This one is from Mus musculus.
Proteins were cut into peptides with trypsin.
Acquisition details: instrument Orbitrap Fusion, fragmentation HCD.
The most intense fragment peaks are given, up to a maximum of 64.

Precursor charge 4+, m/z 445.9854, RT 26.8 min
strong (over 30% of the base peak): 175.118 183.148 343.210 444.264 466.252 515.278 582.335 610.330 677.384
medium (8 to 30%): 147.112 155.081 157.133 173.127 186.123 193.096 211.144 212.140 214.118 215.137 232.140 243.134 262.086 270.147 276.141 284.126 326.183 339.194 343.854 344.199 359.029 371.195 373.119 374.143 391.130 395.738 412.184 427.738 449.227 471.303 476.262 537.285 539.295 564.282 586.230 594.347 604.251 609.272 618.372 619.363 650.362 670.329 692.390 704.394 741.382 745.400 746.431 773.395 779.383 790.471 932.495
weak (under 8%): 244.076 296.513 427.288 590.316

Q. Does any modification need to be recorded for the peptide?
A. Yes, the peptide bears carbamidomethylation on C3 and oxidation on M10.

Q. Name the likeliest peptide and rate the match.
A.
* NVC[Carbamidomethyl]TELLPIM[Oxidation]KPHGR (confident, 99%)

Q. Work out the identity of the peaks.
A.
* 175.118 = y1
* 186.123 = a2
* 214.118 = b2
* 232.140 = y2
* 339.194 = y6-CH4SO++
* 371.195 = y6++
* 373.119 = int(C[Carbamidomethyl]TE-H2O)
* 374.143 = b3
* 391.130 = int(C[Carbamidomethyl]TE)
* 395.738 = y7-CH4SO++
* 427.738 = y7++
* 444.264 = y8-CH4SO++
* 449.227 = y4-NH3
* 466.252 = y4
* 476.262 = y8++
* 586.230 = b5-H2O
* 594.347 = y5
* 677.384 = y6-CH4SO
* 704.394 = y12++
* 741.382 = y6
* 790.471 = y7-CH4SO
Looks chimeric with: GVFPGEQFKPAR (3+), giving y3 343.210, y4 471.303, y5 618.372, y6 746.431, y8 932.495